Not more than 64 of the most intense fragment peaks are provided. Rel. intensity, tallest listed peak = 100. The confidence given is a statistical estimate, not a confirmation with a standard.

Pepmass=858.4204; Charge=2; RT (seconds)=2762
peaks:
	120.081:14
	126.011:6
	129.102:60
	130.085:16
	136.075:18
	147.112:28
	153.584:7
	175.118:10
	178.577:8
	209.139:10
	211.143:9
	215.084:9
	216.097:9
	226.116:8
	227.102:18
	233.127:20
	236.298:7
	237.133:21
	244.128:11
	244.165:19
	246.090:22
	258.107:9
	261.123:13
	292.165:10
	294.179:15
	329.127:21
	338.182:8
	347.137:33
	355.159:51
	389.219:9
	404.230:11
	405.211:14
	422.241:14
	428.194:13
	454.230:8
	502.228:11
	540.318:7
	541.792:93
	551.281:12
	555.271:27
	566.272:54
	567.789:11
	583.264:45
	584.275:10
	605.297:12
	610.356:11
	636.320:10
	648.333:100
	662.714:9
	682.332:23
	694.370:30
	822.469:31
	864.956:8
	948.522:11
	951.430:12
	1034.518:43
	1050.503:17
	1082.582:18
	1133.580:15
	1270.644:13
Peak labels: 648.33 [y5]; 129.10 [y1-H2O]; 355.16 [PEQ internal]; 583.26 [b5]; 1034.52 [y9]; 347.14 [b3]; 147.11 [y1]; 555.27 [a5]; 682.33 [b6]; 246.09 [b2]; 329.13 [b3-H2O]; 1050.50 [b10-H2O]; 130.09 [y1-NH3]; 1133.58 [y10]; 294.18 [y2]; 120.08 [immonium F]; 422.24 [y3]; 405.21 [y3-NH3]; 1270.64 [y11]; 428.19 [b4-H2O]; 551.28 [y4]; 951.43 [b9-H2O]; 404.23 [y3-H2O]; 502.23 [PEQF internal]; 454.23 [VPEQ internal]; 338.18 [TVH internal]
Shortlist:
* MNTVHVGETVPEQFK | very strong, 99%
PTMs: none; Elemental formula: C75H118N20O24S; Calculated monoisotopic mass: 1714.8349 Da; Precursor error: -5.0 ppm; Explained intensity: 54%; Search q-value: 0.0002; Source protein: Bacterioferritin (bfrB, A0A0K2G8K8); Position in protein: 74-88; Species: Nitrospira moscoviensis; Neutral mass: 1714.826 Da; Order taken from the database: M1-N2, G7-V10

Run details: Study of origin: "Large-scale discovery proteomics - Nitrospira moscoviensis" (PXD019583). The sample is from Nitrospira moscoviensis. Conditions of this sample: run type: fraction series; strain: M-1; genome: NZ_CP011801.1; material: cells; medium: NOB mineral salts medium with nitrite; setting: membrane bioreactor, steady state; extract: soluble protein fraction, high pH reversed-phase fractionated; fraction: high pH fraction 3. Digestion of the proteins employed trypsin. Measured on Q Exactive.